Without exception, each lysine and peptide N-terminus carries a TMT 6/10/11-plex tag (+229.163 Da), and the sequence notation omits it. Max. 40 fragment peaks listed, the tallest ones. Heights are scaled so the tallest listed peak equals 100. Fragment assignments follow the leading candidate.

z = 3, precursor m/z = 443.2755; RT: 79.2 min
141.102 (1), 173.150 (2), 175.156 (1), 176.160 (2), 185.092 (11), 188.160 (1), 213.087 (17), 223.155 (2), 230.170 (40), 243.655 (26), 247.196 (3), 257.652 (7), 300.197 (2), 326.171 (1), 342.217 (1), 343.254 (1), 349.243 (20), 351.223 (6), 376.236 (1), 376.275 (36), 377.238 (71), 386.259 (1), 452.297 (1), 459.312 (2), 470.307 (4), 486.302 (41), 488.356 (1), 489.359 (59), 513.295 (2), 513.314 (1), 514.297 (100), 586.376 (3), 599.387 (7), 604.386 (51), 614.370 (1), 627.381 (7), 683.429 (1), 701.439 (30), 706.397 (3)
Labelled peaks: 376.28 y1; 489.36 y2; 604.39 y3; 701.44 y4; 351.22 y4²⁺; 377.24 b1; 514.30 b2; 257.65 b2²⁺; 627.38 b3; 586.38 y3-H2O; 683.43 y4-H2O; 342.22 y4-H2O²⁺; 349.24 a1; 486.30 a2; 599.39 a3; 185.09 internal-PD-CO; 213.09 internal-PD; 326.17 internal-IPD; 230.17 tag ion
Candidate: FHIPDLK 99%
Modifications: only the fixed ones
Precursor error: -1.4 ppm
Source protein: V-type proton ATPase subunit C (Vha44, Q9V7N5)
Protein positions: 39-45
Protein's organism: Drosophila melanogaster

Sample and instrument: The sample was obtained from Drosophila melanogaster. Sample details: run type: fraction series; strain: w1118; material: thorax (skeletal muscle), male; mixed conditions: age 1 week and 8 weeks; fraction: 8. Proteins were digested with trypsin. Acquisition details: instrument Orbitrap Fusion, fragmentation HCD.